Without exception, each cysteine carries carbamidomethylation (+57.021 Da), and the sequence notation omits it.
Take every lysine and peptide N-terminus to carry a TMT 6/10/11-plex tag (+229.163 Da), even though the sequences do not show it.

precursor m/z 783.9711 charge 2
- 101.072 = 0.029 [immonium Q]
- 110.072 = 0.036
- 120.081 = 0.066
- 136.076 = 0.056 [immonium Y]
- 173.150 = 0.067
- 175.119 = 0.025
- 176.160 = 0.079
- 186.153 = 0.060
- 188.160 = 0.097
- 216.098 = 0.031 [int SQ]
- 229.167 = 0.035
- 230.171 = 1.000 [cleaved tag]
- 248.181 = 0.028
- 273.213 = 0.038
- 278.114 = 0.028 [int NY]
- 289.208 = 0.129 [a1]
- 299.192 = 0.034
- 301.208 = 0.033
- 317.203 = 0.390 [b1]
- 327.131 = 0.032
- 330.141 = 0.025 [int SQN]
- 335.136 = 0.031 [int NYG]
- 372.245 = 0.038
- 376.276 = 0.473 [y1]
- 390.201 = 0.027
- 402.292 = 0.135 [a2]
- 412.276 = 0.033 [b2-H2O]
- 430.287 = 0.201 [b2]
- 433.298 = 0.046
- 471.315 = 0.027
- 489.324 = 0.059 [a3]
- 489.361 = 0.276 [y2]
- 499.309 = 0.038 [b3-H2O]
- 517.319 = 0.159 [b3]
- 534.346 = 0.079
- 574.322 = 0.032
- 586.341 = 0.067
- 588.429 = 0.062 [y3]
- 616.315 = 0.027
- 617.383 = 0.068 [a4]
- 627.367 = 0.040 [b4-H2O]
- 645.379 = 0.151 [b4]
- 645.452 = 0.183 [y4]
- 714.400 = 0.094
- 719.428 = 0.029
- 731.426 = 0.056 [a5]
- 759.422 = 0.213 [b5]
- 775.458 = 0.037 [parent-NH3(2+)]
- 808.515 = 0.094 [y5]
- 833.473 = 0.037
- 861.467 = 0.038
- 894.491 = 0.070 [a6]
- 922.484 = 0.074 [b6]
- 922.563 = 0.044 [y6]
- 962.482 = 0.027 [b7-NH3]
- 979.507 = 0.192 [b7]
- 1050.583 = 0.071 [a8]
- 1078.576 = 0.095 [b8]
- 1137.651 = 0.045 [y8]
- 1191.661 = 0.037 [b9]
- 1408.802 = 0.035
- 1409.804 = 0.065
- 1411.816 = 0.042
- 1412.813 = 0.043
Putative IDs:
1. SLSQNYGVLK: confident, 99%
PTMs: only the fixed ones | Elemental formula: C65[13C]8H121N15[15N]2O20 | Calculated mass: 1565.9183 Da | Precursor mass error: +6.0 ppm | Matched intensity: 77% | Bonds covered: 9 of 9 | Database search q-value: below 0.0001 | Residues the ladder does not order: none

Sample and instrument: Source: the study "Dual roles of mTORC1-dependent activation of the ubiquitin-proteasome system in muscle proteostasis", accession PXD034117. The sample material stems from Mus musculus. Conditions of this sample: material: skeletal muscle. Cleaved with trypsin. What were the spectra measured on? Q Exactive HF.